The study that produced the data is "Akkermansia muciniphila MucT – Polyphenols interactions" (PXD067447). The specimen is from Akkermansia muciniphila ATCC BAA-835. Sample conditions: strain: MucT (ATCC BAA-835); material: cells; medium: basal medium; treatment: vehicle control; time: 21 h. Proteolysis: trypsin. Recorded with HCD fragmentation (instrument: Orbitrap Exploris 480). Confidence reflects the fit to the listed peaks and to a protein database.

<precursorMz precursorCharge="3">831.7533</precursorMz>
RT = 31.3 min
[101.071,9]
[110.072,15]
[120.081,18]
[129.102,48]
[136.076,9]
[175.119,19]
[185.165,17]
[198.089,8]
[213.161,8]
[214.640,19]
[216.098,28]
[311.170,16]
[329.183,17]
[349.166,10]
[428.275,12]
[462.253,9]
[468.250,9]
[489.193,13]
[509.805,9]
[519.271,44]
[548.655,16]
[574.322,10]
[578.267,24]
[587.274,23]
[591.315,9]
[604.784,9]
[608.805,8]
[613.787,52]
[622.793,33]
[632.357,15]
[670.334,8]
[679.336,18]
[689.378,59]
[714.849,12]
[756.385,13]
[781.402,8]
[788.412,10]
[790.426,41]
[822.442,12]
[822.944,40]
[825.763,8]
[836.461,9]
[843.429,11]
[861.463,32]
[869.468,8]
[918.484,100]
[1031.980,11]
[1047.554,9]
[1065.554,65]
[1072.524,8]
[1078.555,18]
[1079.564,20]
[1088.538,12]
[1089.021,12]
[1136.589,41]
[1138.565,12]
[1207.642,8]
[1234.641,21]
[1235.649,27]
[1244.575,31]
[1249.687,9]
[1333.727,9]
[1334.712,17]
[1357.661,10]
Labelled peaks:
175.119,y1
349.166,y2
462.253,y3
519.271,y4
632.357,y5
689.378,y6
790.426,y7
861.463,y8
918.484,y9
1065.554,y10
1136.589,y11
216.098,b2
489.193,b5
587.274,b11^2+
1244.575,b12
622.793,b12^2+
1357.661,b13
679.336,b13^2+
714.849,b14^2+
198.089,b2-18
578.267,b11-18^2+
613.787,b12-18^2+
670.334,b13-18^2+
329.183,int TGIG
101.071,Imm-Q
120.081,Imm-F
ID: TNADSPKQTETAIAFGATGIGLC[Propionamide]R
Reliability: fair
Other possibilities: none